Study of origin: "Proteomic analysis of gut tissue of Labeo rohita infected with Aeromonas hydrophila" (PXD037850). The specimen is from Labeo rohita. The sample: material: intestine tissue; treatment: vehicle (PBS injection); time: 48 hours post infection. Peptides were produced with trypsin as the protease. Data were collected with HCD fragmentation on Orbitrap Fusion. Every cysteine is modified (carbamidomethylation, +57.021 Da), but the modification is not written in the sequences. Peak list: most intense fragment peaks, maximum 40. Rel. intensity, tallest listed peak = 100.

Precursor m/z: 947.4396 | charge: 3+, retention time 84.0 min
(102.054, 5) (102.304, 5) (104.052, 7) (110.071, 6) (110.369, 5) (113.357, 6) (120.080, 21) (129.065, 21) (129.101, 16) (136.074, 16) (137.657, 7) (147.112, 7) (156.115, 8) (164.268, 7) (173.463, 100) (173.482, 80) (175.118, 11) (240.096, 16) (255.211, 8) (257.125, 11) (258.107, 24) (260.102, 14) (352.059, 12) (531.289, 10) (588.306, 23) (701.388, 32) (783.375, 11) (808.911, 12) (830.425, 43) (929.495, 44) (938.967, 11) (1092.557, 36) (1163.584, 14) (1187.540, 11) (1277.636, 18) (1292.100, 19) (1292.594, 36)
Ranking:
* EQPLDDEM(ox)KDAFQNAYVELGGLGER (highly likely)
Calculated mass: 2839.2971 Da
Bond coverage: 10 of 24
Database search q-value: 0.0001
Observed mass: 2839.297 Da
Residues whose order the peaks leave open: E1-Q2, P3-Q13, G21-E24
Assignments: a1 at 102.054, M immonium at 104.052, F immonium at 120.080, Y immonium at 136.074, y1 at 175.118, b2-H2O at 240.096, b2 at 258.107, y5 at 531.289, y6 at 588.306, y7 at 701.388, y8 at 830.425, y9 at 929.495, y10 at 1092.557, y11 at 1163.584, y12 at 1277.636, y23^2+ at 1292.100, y23^2+ M+1 at 1292.594